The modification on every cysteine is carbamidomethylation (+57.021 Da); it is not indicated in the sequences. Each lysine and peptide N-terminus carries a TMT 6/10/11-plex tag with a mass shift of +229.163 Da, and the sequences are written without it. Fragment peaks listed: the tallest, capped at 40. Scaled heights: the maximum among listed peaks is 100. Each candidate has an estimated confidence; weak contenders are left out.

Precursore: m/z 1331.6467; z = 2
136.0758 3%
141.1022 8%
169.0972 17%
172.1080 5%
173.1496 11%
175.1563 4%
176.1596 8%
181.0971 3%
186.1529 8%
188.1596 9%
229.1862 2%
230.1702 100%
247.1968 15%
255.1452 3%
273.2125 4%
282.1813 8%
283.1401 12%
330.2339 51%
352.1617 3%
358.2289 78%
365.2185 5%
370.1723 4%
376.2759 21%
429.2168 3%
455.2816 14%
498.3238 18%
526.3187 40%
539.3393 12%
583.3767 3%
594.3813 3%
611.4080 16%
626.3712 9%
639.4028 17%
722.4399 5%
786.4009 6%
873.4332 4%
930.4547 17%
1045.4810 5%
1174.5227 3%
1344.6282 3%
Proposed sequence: QPAIM(ox)PGQSYGLEDGSCSYK (confident, 99%)
Elemental formula: C109[13C]8H182N26[15N]2O38S2; Monoisotopic mass: 2661.2820 Da; Error: -1.2 ppm; Matched intensity: 85%; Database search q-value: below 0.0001; Neutral mass: 2661.279 Da; Order not fixed by the main ion series: M5-Y10, G11-L12
Labelled peaks: 136.0758 -> imm Y; 141.1022 -> internal PA-CO; 169.0972 -> internal PA; 230.1702 -> cleaved tag; 282.1813 -> internal PAI; 283.1401 -> internal PGQ; 330.2339 -> a1+; 358.2289 -> b1+; 370.1723 -> internal PGQS; 376.2759 -> y1+; 429.2168 -> internal PAIM(ox); 455.2816 -> b2+; 498.3238 -> a3+; 526.3187 -> b3+; 539.3393 -> y2+; 611.4080 -> a4+; 626.3712 -> y3+; 639.4028 -> b4+; 722.4399 -> b5-CH4SO+; 786.4009 -> y4+; 873.4332 -> y5+; 930.4547 -> y6+; 1045.4810 -> y7+; 1174.5227 -> y8+; 1344.6282 -> y10+

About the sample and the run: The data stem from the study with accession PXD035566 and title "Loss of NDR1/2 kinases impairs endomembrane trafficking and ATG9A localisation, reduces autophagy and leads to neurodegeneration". Sample organism: Mus musculus. Sample conditions: strain: C57BL/6J background; material: hippocampus; time: postnatal day 20; extract: total proteome (phospho-enrichment flow-through), high-pH reversed-phase fraction; tmt mix: 5 control and 5 Ndr1/2 double knockout hippocampi; fraction: high-pH fraction 4. Digestion was done with trypsin. Run on Orbitrap Eclipse, fragmented with HCD.